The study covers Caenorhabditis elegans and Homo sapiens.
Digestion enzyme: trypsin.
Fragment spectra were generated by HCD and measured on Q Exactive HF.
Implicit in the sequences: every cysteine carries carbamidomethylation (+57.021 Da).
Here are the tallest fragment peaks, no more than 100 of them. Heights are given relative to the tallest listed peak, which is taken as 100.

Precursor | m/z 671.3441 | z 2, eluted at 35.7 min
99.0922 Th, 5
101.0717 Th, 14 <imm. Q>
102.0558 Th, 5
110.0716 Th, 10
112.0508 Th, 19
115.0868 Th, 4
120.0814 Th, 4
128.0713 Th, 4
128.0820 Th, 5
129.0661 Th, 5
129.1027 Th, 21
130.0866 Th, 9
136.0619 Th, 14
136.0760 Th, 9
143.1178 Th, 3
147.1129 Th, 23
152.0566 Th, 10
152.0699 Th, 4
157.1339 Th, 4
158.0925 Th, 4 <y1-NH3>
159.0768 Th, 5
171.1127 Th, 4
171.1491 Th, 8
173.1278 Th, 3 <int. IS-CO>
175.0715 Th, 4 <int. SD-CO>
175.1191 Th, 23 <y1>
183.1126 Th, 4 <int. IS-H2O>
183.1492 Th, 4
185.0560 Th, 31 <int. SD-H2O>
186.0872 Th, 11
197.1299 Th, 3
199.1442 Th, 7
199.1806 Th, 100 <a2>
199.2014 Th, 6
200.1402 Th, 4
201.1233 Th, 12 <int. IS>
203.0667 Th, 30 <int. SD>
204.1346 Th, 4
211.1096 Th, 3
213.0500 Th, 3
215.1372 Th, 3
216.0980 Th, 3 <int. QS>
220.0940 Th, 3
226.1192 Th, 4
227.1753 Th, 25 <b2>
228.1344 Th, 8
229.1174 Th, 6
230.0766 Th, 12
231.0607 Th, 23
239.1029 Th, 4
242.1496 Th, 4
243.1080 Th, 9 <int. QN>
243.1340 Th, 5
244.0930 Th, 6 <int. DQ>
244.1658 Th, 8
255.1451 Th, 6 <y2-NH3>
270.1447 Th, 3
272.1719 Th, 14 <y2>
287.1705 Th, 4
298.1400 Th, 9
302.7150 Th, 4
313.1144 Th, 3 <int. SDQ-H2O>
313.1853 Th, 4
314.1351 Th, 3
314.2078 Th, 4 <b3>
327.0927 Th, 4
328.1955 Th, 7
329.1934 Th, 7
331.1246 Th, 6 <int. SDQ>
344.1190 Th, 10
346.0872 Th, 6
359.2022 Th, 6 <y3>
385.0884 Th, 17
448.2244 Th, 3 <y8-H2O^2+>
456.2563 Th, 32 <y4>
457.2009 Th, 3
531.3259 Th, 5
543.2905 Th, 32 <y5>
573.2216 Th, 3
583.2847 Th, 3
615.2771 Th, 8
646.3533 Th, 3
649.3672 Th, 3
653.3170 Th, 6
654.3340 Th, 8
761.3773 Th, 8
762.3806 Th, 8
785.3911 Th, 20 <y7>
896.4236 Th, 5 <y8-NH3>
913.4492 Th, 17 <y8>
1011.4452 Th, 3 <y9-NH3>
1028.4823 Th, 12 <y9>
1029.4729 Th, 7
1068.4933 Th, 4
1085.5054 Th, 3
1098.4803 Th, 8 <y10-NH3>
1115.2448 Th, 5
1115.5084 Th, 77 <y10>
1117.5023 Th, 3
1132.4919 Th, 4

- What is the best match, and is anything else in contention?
  LISDQNQSPSPR 99%
Likely also present: DDDDDDNDDDVDDEVRK (3+, m/z 670.58): y1 147.1129, b2 231.0607, b3 346.0872, y4 531.3259, y5 646.3533, y6 761.3773